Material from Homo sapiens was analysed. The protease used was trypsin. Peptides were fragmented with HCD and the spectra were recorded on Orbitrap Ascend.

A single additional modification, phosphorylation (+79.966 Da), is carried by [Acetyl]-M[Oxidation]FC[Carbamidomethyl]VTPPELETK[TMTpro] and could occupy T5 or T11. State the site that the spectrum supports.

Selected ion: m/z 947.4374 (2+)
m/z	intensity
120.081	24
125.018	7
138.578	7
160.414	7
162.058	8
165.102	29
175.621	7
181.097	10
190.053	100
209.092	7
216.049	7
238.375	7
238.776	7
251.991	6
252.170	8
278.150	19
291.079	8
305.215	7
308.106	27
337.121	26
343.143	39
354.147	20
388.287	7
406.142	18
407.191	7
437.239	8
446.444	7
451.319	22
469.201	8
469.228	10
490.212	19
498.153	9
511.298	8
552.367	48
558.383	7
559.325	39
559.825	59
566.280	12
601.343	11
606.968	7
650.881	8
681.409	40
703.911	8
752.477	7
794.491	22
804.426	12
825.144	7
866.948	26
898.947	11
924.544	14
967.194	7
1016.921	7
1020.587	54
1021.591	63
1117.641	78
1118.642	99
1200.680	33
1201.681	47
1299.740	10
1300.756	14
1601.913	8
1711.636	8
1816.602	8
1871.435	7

The peptide is [Acetyl]-M[Oxidation]FC[Carbamidomethyl]VT[Phospho]PPELETK[TMTpro], with the modification on T5. With the modification on T5 there is a fit to y2 at 552.367, y6 at 1020.587 and y7 at 1117.641; with it on T11 there is not.

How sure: firm, 99%
Peak labels:
y1 451.319
y2 552.367
y3 681.409
y4 794.491
y6 1020.587
y7 1117.641
y7^2 559.325
b1 190.053
b2 337.121
y8-H3PO4 1200.680
y9-H3PO4 1299.740
a1 162.058
internal PPEL 437.239
internal PELE 469.228
internal PPELE 566.280
immonium F 120.081
cleaved tag 305.215
y6 13C 1021.591
y7 13C 1118.642
y8-H3PO4 13C 1201.681